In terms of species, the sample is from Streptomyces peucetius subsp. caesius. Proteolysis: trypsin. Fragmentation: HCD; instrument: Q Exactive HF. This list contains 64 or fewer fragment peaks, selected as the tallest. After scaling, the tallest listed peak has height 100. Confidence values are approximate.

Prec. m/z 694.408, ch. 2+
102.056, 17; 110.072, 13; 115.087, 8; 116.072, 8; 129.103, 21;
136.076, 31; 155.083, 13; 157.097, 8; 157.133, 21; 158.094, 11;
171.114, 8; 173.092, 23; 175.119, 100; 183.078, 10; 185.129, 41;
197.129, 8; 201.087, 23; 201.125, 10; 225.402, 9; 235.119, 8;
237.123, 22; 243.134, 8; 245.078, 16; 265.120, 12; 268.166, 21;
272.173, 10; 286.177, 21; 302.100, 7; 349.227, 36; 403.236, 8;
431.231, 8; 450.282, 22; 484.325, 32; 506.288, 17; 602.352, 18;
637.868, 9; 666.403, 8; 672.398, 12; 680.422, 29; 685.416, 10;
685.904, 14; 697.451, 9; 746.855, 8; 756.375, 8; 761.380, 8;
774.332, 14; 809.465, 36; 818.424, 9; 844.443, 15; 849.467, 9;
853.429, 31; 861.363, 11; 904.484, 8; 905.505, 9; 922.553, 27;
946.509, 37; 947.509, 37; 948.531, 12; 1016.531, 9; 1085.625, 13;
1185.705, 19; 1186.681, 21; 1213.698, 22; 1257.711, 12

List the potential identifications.
IATYLEGRPVLR
Probability correct: 99%
Also possible: none

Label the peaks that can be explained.
102.06 imm(E), 136.08 imm(Y), 155.08 int(AT-H2O), 157.13 a_2, 158.09 y_1-NH3, 173.09 int(AT), 175.12 y_1, 185.13 b_2, 197.13 int(PV), 237.12 int(TY-CO), 243.13 int(LE), 265.12 int(TY), 268.17 b_3-H2O, 286.18 b_3, 349.23 y_6++, 431.23 b_4-H2O, 484.33 y_4, 602.35 y_10++, 637.87 y_11++, 680.42 y_6-NH3, 697.45 y_6, 809.47 y_7-NH3, 904.48 b_8, 922.55 y_8-NH3, 1185.71 a_11, 1213.70 b_11